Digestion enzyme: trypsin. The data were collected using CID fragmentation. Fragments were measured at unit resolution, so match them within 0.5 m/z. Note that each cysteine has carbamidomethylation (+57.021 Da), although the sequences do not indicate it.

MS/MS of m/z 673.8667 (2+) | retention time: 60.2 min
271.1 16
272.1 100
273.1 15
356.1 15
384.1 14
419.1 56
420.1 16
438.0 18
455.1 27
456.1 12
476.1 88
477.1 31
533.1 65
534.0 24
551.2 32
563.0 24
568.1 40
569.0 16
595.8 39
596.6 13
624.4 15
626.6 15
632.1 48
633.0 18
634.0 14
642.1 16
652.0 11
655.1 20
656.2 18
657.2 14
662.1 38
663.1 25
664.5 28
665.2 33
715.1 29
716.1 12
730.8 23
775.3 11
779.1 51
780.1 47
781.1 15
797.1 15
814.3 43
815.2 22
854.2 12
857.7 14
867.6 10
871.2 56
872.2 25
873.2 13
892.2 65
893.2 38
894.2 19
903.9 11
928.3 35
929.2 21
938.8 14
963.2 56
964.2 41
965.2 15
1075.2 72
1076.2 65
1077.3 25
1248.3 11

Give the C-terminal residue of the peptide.
That is arginine (R).

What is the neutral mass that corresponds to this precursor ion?
Evaluating 2 × (m/z − 1.00728) gives 1345.719 Da.

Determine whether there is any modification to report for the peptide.
Yes, it is modified: oxidation on M7.

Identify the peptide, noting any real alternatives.
GVNIAIM(+15.99)VGGFPR
Est. probability: 99%

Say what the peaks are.
y2 272.1, y3 419.1, y4 476.1, y5 533.1, y6 632.1, y7 779.1, y8 892.2, y9 963.2, y11++ 595.8, b3 271.1, b4 384.1, b5 455.1, b6 568.1, b7 715.1, b8 814.3, b9 871.2, b10 928.3, b11 1075.2, b5-NH3 438.0, b9-NH3 854.2, a4 356.1, prec-H2O++ 664.5, y3 isotope 420.1, y4 isotope 477.1, y5 isotope 534.0, b6 isotope 569.0, y6 isotope 633.0, b7 isotope 716.1, b8 isotope 815.2, b9 isotope 872.2, y8 isotope 893.2, b10 isotope 929.2, y9 isotope 964.2

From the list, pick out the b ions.
b3, b4, b5, b6, b7, b8, b9, b10 and b11.

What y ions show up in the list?
y2, y3, y4, y5, y6, y7, y8, y9 and y11.

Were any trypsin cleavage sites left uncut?
Missed cleavages: none.

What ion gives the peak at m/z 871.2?
Assignment for m/z 871.2: b9, i.e. the first 9 residues (GVNIAIMVG), charge 1+.